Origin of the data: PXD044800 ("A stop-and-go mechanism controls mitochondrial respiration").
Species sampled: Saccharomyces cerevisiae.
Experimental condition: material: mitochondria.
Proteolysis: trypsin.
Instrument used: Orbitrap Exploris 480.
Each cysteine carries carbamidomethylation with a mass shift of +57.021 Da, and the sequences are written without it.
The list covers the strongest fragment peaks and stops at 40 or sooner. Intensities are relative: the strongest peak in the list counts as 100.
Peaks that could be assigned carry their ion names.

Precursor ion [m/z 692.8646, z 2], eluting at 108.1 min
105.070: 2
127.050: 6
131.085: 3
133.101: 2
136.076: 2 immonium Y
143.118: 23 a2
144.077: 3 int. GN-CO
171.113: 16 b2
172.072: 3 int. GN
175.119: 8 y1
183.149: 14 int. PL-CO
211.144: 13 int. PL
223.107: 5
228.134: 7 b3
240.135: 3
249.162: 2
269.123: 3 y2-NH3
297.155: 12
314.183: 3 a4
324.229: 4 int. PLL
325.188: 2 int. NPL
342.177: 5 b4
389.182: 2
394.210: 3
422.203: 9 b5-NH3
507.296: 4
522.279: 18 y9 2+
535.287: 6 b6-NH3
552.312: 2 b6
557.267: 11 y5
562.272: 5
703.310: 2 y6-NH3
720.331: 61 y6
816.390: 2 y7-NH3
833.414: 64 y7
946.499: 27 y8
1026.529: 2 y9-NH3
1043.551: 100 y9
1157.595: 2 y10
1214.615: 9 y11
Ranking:
  GLGNPLLYDGVE[Dehydrated]R - low
  GLGNPLLYD[Dehydrated]GVER - very low
Too few site-determining ions to place the modification firmly.
Protein's organism: Saccharomyces cerevisiae